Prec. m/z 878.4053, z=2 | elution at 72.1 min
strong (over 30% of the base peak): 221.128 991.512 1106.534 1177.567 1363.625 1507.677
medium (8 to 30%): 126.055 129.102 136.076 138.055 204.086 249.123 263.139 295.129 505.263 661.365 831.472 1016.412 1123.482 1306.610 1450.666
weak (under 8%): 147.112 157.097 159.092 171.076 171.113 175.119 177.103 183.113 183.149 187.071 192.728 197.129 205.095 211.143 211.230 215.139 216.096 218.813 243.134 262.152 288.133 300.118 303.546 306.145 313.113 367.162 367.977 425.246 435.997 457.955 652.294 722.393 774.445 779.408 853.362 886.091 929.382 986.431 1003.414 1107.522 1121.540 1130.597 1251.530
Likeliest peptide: TFGSGEADC(cam)GLRPLFE
Confidence in the match: firm, 99%
Mass error: +1.5 ppm | Explained intensity: 61% | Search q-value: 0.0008 | From protein: Prothrombin (F2, P00734) | Observed mass: 1754.796 Da | Cleavage: one end was not made by the enzyme | Residues whose order the peaks leave open: T1-F2, P13-L14, F15-E16
Marked peaks:
171.113: int GL
183.149: int PL-CO
187.071: int GE
211.143: int PL
221.128: a2
249.123: b2
288.133: b3-H2O
295.129: y2
306.145: b3
505.263: y4
661.365: y5
774.445: y6
831.472: y7
991.512: y8
1106.534: y9
1177.567: y10
1251.530: b12
1306.610: y11
1363.625: y12
1450.666: y13
1507.677: y14

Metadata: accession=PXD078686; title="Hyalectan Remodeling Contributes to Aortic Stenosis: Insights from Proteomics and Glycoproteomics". Taxon: Homo sapiens. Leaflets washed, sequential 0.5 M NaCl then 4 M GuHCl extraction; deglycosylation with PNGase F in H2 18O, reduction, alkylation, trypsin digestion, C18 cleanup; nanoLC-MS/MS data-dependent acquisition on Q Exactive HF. Experimental condition: material: aortic valve leaflet; extract: 4 M guanidine hydrochloride extract (core matrisome), deglycosylated. Proteins were cut into peptides with trypsin. Instrument = Q Exactive HF; fragmentation = HCD.